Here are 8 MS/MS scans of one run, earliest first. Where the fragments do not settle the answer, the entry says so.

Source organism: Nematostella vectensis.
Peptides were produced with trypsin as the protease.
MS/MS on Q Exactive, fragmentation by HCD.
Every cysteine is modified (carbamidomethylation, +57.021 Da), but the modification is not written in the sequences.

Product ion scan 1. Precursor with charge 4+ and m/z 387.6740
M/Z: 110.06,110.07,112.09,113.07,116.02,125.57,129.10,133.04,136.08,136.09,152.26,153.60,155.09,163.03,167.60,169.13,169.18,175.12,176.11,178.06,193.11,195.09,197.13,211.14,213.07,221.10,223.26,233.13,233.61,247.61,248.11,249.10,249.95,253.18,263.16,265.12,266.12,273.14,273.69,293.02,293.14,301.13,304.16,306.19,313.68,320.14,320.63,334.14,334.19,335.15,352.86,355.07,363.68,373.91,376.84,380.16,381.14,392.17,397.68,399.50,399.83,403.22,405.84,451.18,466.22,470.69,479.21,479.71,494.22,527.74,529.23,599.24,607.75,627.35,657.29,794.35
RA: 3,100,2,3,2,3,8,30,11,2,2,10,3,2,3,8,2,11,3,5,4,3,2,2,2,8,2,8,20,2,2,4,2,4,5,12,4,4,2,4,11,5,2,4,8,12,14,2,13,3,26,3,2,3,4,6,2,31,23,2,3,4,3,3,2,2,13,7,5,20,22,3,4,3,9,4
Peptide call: (+26)-LGHCPYHQHGCR, 0.85; else none of these, 0.15
Error: -0.1 ppm
Neutral mass: 1546.667 Da
Peak assignments: 110.07 -> immonium H; 112.09 -> immonium R-NH3; 133.04 -> immonium C(cam); 136.08 -> immonium Y; 167.60 -> b3^2+; 169.13 -> a2; 175.12 -> y1; 195.09 -> GH internal; 197.13 -> b2; 247.61 -> b4^2+; 265.12 -> y4^2+; 266.12 -> HQ internal; 273.14 -> YH-CO internal; 301.13 -> YH internal; 306.19 -> a3; 320.63 -> y5-NH3^2+; 334.19 -> b3; 335.15 -> y2; 392.17 -> y3; 397.68 -> y6^2+; 451.18 -> y10^3+; 466.22 -> a4; 470.69 -> y7-NH3^2+; 479.21 -> y7^2+; 494.22 -> b4; 527.74 -> y8^2+; 529.23 -> y4; 599.24 -> y9-NH3^2+; 607.75 -> y9^2+; 657.29 -> y5; 794.35 -> y6

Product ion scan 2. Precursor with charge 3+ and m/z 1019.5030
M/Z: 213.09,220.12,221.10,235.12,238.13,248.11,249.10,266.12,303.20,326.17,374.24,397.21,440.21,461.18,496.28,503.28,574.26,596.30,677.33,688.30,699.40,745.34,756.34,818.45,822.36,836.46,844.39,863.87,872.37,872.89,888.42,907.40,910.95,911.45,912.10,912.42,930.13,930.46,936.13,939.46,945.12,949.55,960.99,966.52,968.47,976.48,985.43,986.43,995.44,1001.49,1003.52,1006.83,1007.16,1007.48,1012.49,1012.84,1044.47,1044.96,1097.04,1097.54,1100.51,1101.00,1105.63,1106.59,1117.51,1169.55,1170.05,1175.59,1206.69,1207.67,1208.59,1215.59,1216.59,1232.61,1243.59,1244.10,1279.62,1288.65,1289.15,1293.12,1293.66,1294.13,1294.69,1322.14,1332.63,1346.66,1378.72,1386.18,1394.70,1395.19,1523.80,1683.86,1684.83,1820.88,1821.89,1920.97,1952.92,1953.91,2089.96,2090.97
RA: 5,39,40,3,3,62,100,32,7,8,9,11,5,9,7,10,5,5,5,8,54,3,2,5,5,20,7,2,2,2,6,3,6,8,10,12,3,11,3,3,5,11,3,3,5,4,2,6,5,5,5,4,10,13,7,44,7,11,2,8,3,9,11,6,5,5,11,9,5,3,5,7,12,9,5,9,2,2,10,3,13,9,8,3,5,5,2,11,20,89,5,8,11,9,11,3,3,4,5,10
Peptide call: QHPDLN(deam)GVCIVHCETSTGVIHPVEAVGK picked at isotope +2, 0.55; else QHPDLNGVCIVHCETSTGVIHPVEAVGK picked at isotope +3, 0.35
Either deamidation, or the instrument picked a heavier isotope.
Taxon: Nematostella vectensis
Neutral mass: 3055.487 Da (M+2 peak)
Peak assignments (top candidate): 213.09 -> PD internal; 235.12 -> HP internal; 238.13 -> a2; 248.11 -> b2-H2O; 249.10 -> b2-NH3; 266.12 -> b2; 303.20 -> y3; 326.17 -> PDL internal; 374.24 -> y4; 397.21 -> PVEA internal; 461.18 -> b4-NH3; 496.28 -> PVEAV internal; 503.28 -> y5; 574.26 -> b5-NH3; 677.33 -> b12-H2O^2+; 688.30 -> b6-H2O; 699.40 -> y7; 745.34 -> b7-H2O; 818.45 -> y8-H2O; 822.36 -> b14-NH3^2+; 836.46 -> y8; 844.39 -> b8-H2O; 872.37 -> b15-H2O^2+; 872.89 -> b15-NH3^2+; 910.95 -> y17^2+; 911.45 -> y17^2+ isotope; 930.46 -> y26^3+; 949.55 -> y9; 995.44 -> b18-NH3^2+; 1012.84 -> p-H2O^3+; 1044.47 -> b19-H2O^2+; 1044.96 -> b19-NH3^2+; 1097.04 -> y20^2+; 1097.54 -> y20^2+ isotope; 1101.00 -> b20-H2O^2+; 1105.63 -> y11; 1117.51 -> b10-H2O; 1169.55 -> b21-H2O^2+; 1170.05 -> b21-H2O^2+ isotope; 1206.69 -> y12; 1216.59 -> b11-H2O; 1232.61 -> y23^2+; 1289.15 -> y24^2+; 1332.63 -> b24-NH3^2+; 1346.66 -> y25^2+; 1386.18 -> y26-H2O^2+; 1395.19 -> y26^2+; 1523.80 -> y15; 1683.86 -> y16; 1820.88 -> y17; 1821.89 -> y17 isotope

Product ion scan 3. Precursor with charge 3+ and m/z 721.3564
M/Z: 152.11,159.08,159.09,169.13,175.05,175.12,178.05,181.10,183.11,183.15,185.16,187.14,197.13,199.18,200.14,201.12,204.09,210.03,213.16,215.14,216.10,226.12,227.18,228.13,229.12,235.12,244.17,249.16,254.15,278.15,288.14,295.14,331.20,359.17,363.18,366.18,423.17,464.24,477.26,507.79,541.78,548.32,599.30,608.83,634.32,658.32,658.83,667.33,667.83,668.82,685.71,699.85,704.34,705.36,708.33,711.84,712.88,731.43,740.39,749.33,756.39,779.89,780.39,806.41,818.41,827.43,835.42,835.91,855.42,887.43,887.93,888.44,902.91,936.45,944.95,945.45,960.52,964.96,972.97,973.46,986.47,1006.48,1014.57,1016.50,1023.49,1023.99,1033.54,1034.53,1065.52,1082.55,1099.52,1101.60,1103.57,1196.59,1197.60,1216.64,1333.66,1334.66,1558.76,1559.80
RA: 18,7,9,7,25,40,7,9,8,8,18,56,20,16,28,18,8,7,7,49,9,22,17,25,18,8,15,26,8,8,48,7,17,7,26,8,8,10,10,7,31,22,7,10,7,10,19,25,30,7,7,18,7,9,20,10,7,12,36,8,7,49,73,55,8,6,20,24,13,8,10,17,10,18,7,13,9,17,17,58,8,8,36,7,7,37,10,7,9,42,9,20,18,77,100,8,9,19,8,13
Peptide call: LTGN(deam)SQPQHPLMDYITSTR picked at isotope +2, 0.70; else LTGNSQPQHPLMDYITSTR picked at isotope +3, 0.15; else none of these, 0.15
Either deamidation, or the instrument picked a heavier isotope.
Taxon: Nematostella vectensis
Neutral mass: 2161.047 Da (M+2 peak)
Peak assignments (top candidate): 175.12 -> y1; 187.14 -> a2; 197.13 -> b2-H2O; 215.14 -> b2; 244.17 -> a3; 254.15 -> b3-H2O; 363.18 -> PQH internal; 464.24 -> y4; 658.32 -> y11-H2O^2+; 658.83 -> y11-NH3^2+; 667.33 -> y11^2+; 667.83 -> y11^2+ isotope; 740.39 -> y6; 779.89 -> y13^2+; 780.39 -> y13^2+ isotope; 835.42 -> y14-NH3^2+; 855.42 -> y7; 887.43 -> y15^2+; 887.93 -> y15^2+ isotope; 888.44 -> y15^2+ 2nd isotope; 944.95 -> y16^2+; 945.45 -> y16^2+ isotope; 964.96 -> y17-NH3^2+; 973.46 -> y17^2+; 986.47 -> y8; 1023.99 -> y18^2+; 1196.59 -> y10; 1197.60 -> y10 isotope; 1333.66 -> y11; 1334.66 -> y11 isotope; 1558.76 -> y13

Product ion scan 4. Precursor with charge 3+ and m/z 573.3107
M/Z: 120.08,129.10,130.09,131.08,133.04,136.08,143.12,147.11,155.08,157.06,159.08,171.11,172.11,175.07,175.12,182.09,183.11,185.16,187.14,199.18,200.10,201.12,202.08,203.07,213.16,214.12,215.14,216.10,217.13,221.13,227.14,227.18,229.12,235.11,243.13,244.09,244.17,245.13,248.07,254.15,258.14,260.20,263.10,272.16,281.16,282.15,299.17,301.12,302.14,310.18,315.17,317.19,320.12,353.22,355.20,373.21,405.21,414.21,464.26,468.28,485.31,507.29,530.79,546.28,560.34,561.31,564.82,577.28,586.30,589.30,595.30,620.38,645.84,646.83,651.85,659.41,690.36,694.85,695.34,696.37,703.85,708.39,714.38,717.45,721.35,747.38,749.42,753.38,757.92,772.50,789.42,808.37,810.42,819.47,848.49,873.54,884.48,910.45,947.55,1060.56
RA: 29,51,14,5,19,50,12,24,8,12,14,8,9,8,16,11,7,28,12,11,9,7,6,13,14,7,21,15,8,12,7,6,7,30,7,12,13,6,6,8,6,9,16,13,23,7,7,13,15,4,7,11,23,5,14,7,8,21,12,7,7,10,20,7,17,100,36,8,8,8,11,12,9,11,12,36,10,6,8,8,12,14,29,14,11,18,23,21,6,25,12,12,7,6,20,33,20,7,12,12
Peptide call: SDVLIEPFRPGVMEK picked at isotope +1, 0.85; else none of these, 0.15
Formula: C77H125N19O23S
Taxon: Nematostella vectensis
Neutral mass: 1716.910 Da (M+1 peak)
Peak assignments: 120.08 -> immonium F; 129.10 -> y1-H2O; 130.09 -> y1-NH3; 147.11 -> y1; 175.07 -> a2; 203.07 -> b2; 258.14 -> y2-H2O; 282.15 -> y5^2+; 302.14 -> b3; 530.79 -> y9^2+; 586.30 -> y10-H2O^2+; 595.30 -> y10^2+; 651.85 -> y11^2+; 708.39 -> y12^2+; 757.92 -> y13^2+; 1060.56 -> y9

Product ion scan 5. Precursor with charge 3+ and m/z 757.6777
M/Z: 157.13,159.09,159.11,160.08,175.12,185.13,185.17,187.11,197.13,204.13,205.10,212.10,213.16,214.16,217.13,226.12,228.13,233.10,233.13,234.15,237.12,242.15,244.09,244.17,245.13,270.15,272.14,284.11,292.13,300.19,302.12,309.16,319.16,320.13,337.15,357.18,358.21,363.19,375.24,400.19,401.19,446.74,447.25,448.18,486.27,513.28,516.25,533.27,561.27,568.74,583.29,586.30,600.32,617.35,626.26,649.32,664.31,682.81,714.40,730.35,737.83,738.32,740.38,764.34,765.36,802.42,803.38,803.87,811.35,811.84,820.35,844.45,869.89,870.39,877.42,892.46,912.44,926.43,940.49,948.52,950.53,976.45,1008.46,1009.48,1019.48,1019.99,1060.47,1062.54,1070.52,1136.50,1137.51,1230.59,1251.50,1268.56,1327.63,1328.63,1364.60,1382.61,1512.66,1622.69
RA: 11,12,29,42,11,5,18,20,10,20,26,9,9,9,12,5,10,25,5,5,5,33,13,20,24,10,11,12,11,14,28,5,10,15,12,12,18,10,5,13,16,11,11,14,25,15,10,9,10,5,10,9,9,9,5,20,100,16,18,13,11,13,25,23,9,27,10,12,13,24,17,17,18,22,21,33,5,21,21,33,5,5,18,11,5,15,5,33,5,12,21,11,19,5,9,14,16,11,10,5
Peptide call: MTSVLVQENMEMLDSDKDGK picked at isotope +1, 0.70; else none of these, 0.30
Neutral mass: 2270.011 Da (M+1 peak)
Peak assignments: 187.11 -> y2-NH3; 204.13 -> y2; 205.10 -> a2; 233.10 -> b2; 292.13 -> a3; 300.19 -> SVL internal; 302.12 -> b3-H2O; 319.16 -> y3; 320.13 -> b3; 357.18 -> VQE internal; 401.19 -> b4-H2O; 447.25 -> y4; 626.26 -> y11-NH3^2+; 649.32 -> y6; 682.81 -> y12-H2O^2+; 764.34 -> y7; 811.35 -> y14-H2O^2+; 811.84 -> y14-NH3^2+; 820.35 -> y14^2+; 869.89 -> y15^2+; 870.39 -> y15^2+ isotope; 877.42 -> y8; 926.43 -> y16^2+; 976.45 -> b17^2+; 1008.46 -> y9; 1019.48 -> y18^2+; 1019.99 -> y18^2+ isotope; 1137.51 -> y10; 1251.50 -> y11-NH3; 1268.56 -> y11; 1364.60 -> y12-H2O; 1382.61 -> y12; 1622.69 -> y14-NH3

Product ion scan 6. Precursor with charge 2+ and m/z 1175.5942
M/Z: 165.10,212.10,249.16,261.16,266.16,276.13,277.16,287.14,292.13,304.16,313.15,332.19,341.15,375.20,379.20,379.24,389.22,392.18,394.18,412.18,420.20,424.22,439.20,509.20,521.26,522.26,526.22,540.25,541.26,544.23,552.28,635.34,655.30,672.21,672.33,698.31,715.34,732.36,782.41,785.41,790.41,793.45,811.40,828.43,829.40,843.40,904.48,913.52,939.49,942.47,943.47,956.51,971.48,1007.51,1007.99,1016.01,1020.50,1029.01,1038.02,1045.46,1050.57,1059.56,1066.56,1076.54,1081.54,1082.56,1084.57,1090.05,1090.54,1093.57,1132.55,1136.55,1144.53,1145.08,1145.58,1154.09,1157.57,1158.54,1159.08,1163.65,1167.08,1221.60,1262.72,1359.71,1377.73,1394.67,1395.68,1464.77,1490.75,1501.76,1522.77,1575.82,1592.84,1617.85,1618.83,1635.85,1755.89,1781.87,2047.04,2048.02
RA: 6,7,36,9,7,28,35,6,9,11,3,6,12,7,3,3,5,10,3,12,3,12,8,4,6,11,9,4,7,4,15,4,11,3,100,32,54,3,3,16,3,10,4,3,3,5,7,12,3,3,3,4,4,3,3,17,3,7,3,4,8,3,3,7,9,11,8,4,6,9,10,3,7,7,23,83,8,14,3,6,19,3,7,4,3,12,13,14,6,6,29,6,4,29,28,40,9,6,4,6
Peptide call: YIFQYQSDVIHK(carb)IPNEANK, 0.90
Formula: C107H160N28O32
Error: -0.6 ppm
Taxon: Nematostella vectensis
Neutral mass: 2349.174 Da
Peak assignments: 212.10 -> PN internal; 249.16 -> a2; 261.16 -> y2; 276.13 -> FQ internal; 277.16 -> b2; 292.13 -> QY internal; 332.19 -> y3; 341.15 -> PNE internal; 412.18 -> PNEA internal; 424.22 -> b3; 439.20 -> FQY internal; 526.22 -> PNEAN internal; 552.28 -> b4; 655.30 -> y6-NH3; 672.33 -> y6; 698.31 -> b5-NH3; 715.34 -> b5; 785.41 -> y7; 843.40 -> b6; 939.49 -> y8-NH3; 956.51 -> y8; 1029.01 -> y17-NH3^2+; 1045.46 -> b8; 1076.54 -> y9-NH3; 1093.57 -> y9; 1144.53 -> b9; 1167.08 -> p-NH3^2+; 1394.67 -> b11; 1395.68 -> b11 isotope; 1490.75 -> y13-NH3; 1618.83 -> y14-NH3; 1635.85 -> y14; 1781.87 -> y15-NH3

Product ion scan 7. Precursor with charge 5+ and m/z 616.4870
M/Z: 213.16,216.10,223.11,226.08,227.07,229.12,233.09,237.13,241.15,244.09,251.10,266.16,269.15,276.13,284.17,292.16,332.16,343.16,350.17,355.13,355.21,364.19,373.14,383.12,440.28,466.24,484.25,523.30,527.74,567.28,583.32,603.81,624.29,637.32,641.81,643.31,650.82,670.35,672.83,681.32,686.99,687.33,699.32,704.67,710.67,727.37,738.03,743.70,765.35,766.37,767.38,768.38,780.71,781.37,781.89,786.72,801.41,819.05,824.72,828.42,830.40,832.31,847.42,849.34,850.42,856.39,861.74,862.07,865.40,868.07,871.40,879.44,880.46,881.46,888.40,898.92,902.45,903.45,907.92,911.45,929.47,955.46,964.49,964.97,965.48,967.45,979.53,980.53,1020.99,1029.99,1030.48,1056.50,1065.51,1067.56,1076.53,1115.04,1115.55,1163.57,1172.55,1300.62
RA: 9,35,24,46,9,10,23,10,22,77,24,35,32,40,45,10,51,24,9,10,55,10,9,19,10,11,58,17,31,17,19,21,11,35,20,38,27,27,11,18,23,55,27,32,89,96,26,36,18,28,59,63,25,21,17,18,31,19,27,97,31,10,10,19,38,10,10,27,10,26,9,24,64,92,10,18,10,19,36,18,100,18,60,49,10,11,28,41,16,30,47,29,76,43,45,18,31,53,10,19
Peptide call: GFASNENEVAMLDHYVHSFTTGSVEAHK picked at isotope +1, 0.98
Formula: C134H197N37O45S
Taxon: Nematostella vectensis
Neutral mass: 3077.399 Da (M+1 peak)
Peak assignments: 216.10 -> NE-CO internal; 226.08 -> NE-H2O internal; 229.12 -> EV internal; 237.13 -> VH internal; 244.09 -> NE internal; 266.16 -> y2-H2O; 276.13 -> b3; 284.17 -> y2; 292.16 -> y5^2+; 332.16 -> FTT-H2O internal; 343.16 -> NEV internal; 350.17 -> FTT internal; 355.13 -> ENE-H2O internal; 355.21 -> y3; 364.19 -> y7^2+; 373.14 -> ENE internal; 466.24 -> y4-H2O; 484.25 -> y4; 567.28 -> y15^3+; 583.32 -> y5; 641.81 -> y12-H2O^2+; 643.31 -> y17^3+; 650.82 -> y12^2+; 670.35 -> y6; 686.99 -> y18^3+; 687.33 -> y18^3+ isotope; 710.67 -> y19^3+; 727.37 -> y7; 743.70 -> y20^3+; 781.89 -> y14^2+; 786.72 -> y21^3+; 824.72 -> y22^3+; 828.42 -> y8; 832.31 -> b8-NH3; 849.34 -> b8; 850.42 -> y15^2+; 865.40 -> b24^3+; 898.92 -> y16-H2O^2+; 907.92 -> y16^2+; 911.45 -> y9-H2O; 929.47 -> y9; 955.46 -> y17-H2O^2+; 1020.99 -> y18-H2O^2+; 1029.99 -> y18^2+; 1030.48 -> y18^2+ isotope; 1056.50 -> y19-H2O^2+; 1065.51 -> y19^2+; 1076.53 -> y10; 1115.04 -> y20^2+; 1115.55 -> y20^2+ isotope; 1163.57 -> y11; 1300.62 -> y12

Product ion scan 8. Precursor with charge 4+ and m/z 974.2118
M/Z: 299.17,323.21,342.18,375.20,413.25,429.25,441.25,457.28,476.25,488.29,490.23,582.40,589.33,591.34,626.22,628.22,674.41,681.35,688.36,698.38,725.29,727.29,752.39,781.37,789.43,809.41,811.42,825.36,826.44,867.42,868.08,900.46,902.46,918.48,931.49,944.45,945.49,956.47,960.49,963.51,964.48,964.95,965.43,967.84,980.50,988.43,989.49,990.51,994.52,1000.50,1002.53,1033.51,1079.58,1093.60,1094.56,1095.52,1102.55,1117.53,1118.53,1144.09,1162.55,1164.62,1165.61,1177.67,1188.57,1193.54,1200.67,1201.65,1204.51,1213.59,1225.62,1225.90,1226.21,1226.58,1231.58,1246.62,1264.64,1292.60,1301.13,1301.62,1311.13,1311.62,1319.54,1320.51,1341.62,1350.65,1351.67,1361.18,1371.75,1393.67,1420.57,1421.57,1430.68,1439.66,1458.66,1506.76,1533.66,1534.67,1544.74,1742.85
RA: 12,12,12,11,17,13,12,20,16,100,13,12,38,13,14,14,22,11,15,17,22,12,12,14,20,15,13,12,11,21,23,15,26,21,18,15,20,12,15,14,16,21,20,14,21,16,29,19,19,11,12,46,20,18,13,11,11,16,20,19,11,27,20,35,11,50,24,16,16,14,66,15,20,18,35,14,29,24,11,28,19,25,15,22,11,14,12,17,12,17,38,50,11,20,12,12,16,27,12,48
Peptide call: SIEGGVNHMFTVSAFQYHPHTIFVCDEDATLELK picked at isotope +1, 0.90
Formula: C174H258N44O54S2
Taxon: Nematostella vectensis
Neutral mass: 3892.818 Da (M+1 peak)
Peak assignments: 674.41 -> y6; 789.43 -> y7; 900.46 -> y8-H2O; 918.48 -> y8; 944.45 -> y16^2+; 1033.51 -> y9; 1117.53 -> y28^3+; 1162.55 -> b21-NH3^2+; 1188.57 -> y31^3+; 1193.54 -> y10; 1231.58 -> y32^3+; 1292.60 -> y11; 1301.13 -> b23^2+; 1301.62 -> b23^2+ isotope; 1311.13 -> y22^2+; 1341.62 -> b13-H2O; 1350.65 -> b24^2+; 1351.67 -> y23-H2O^2+; 1430.68 -> b14; 1439.66 -> y12